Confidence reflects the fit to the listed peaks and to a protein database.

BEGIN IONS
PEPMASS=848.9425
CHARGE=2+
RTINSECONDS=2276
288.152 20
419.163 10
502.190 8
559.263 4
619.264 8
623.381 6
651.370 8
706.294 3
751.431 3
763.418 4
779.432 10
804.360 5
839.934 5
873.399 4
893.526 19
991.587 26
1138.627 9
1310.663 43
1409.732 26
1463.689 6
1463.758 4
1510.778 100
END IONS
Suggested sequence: VPLGANVQIVM[Oxidation]GDVTPA (prob. 0.90)
Mods: oxidation on M11
Chemical formula: C74H125N19O24S
Intensity explained: 79%
Backbone bonds with an ion: 7 of 16
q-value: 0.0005
Observed mass: 1695.870 Da
Interpreted peaks: {"288.152": "y3", "559.263": "y6", "623.381": "a7", "651.370": "b7", "706.294": "y7", "779.432": "b8", "839.934": "prec-H2O^2", "991.587": "b10", "1138.627": "b11", "1310.663": "b13", "1409.732": "b14", "1510.778": "b15"}

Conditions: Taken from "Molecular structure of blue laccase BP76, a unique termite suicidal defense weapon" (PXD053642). The sample derives from Neocapritermes taracua. Digestion protease: trypsin. Mass spectrometer: timsTOF SCP.